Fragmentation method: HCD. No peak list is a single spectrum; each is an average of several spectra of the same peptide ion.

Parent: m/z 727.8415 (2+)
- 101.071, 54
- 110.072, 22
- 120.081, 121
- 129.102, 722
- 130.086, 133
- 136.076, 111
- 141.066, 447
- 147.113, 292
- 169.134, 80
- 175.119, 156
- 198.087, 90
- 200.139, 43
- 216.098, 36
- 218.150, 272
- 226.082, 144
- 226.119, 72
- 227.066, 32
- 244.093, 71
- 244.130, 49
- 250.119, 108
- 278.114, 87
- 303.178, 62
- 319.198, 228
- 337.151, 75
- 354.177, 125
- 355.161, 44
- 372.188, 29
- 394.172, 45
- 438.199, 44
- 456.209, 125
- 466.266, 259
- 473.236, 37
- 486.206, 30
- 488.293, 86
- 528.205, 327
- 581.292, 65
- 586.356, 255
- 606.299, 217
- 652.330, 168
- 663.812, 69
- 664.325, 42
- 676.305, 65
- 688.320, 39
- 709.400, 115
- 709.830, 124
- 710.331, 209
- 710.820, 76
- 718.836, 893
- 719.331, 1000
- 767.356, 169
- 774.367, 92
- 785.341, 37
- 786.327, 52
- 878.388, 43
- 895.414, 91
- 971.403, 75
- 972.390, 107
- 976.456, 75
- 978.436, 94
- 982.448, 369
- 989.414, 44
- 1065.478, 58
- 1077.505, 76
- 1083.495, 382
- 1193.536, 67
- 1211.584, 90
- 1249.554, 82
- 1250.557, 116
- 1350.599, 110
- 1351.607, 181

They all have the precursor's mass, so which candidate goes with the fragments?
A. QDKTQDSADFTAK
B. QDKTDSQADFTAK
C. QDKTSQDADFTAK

Candidate C. Matched b and y ions per candidate: 15 for A, 15 for B and 18 for C.

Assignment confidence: 0.99
Fragment annotation:
ion	m/z
y1	147.113
y2	218.150
y3	319.198
y4	466.266
y5	581.292
y6	652.330
y7	767.356
y8	895.414
y9	982.448
y10	1083.495
y11	1211.584
y11++	606.299
y12++	663.812
b2	244.093
b3	372.188
b4	473.236
b6	688.320
b9	989.414
y1-H2O	129.102
y1-NH3	130.086
y2-H2O	200.139
y8-NH3	878.388
y10-H2O	1065.478
b2-H2O	226.082
b2-NH3	227.066
b3-H2O	354.177
b3-NH3	355.161
b4-NH3	456.209
b7-H2O	785.341
b7-NH3	786.327
b9-H2O	971.403
b9-NH3	972.390
b9-H2O++	486.206
a1	101.071
a2	216.098
precursor-H2O++	718.836
precursor-NH3++	719.331
internal DK	244.130
Imm-F	120.081
y12++ M+1	664.325